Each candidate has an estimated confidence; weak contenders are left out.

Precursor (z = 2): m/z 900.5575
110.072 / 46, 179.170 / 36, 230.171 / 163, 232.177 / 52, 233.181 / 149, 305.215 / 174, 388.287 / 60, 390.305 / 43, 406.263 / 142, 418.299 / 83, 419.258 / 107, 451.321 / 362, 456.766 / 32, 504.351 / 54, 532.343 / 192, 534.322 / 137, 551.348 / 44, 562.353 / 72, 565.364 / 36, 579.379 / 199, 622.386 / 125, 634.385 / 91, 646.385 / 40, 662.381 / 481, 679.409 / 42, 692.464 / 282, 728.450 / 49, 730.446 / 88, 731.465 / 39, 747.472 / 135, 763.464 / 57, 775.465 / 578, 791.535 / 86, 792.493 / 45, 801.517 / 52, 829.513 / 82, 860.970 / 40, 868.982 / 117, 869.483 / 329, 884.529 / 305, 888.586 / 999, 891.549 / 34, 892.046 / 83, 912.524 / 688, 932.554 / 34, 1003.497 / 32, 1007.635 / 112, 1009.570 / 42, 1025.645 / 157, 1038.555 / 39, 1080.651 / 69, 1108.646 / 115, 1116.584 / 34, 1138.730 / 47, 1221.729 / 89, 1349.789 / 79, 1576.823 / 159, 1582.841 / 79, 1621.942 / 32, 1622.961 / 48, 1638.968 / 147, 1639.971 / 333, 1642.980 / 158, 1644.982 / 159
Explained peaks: 451.321 = y1+; 579.379 = y2+; 692.464 = y3+; 791.535 = y4+; 888.586 = y5+; 1025.645 = y6+; 1138.730 = y7+; 406.263 = b1+; 534.322 = b2+; 662.381 = b3+; 775.465 = b4+; 912.524 = b5+; 456.766 = b5++; 1009.570 = b6+; 1108.646 = b7+; 1221.729 = b8+; 1349.789 = b9+; 562.353 = y2-NH3+; 634.385 = a3+; 747.472 = a4+; 884.529 = a5+; 1080.651 = a7+; 891.549 = precursor-H2O++; 892.046 = precursor-NH3++; 110.072 = imm(H); 305.215 = tag ion
Leading candidate: (+304.21)-TQQLHPVLQK(+304.21) (near certain)
Mods: a TMTpro tag on the N-terminus and a TMTpro tag on K10; Calculated monoisotopic mass: 1799.0914 Da; Mass error: +5.0 ppm; Bond coverage: 9 of 9; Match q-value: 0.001; Source protein: Nuclear speckle splicing regulatory protein 1 (NSRP1, Q9H0G5); Protein positions: 16-25; Species: Homo sapiens; Neutral mass: 1799.100 Da

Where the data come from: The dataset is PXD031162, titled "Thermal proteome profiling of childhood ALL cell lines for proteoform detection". The sample originates from Homo sapiens. Peptides were generated by digestion with trypsin. The instrument in this experiment was Q Exactive HF; ions were fragmented by HCD.